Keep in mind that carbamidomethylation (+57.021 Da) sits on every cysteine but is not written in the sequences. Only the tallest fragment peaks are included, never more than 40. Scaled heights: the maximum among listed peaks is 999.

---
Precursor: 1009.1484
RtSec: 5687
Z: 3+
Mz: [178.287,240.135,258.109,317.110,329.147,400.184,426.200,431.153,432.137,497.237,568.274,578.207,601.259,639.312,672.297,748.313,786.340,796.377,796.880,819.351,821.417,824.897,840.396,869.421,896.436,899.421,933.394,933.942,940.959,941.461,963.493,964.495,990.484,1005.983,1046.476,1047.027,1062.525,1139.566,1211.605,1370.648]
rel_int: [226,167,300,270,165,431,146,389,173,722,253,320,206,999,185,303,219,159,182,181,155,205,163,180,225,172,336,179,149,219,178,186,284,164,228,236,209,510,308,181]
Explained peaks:
- 578.21: y6
- 748.31: y8
- 819.35: y9
- 933.39: y10
- 1046.48: y11
- 258.11: b3
- 426.20: b5
- 497.24: b6
- 821.42: b9
- 240.14: internal-APA
- 317.11: internal-SDN
Plausible peptides:
1. GEAPAAPQVTAEDASASLAELLNAGLGGSDNE | probable, 90%
Calculated mass: 3024.4160 Da
Precursor error: +2.4 ppm
Backbone bonds with an ion: 9 of 31
Source protein: DNA-directed RNA polymerase subunit beta' (rpoC, P0A8T8)
Location: 1376-1407
Protein's organism: Escherichia coli
Measured neutral mass: 3024.423 Da
Peptide ends: one end was not made by the enzyme

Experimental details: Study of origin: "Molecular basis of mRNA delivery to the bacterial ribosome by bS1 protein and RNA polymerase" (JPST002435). The sample was obtained from Escherichia coli. The sample: fraction: peptide SEC fraction 6. Proteins were proteolysed with trypsin. Which instrument and fragmentation? Orbitrap Fusion Lumos and HCD.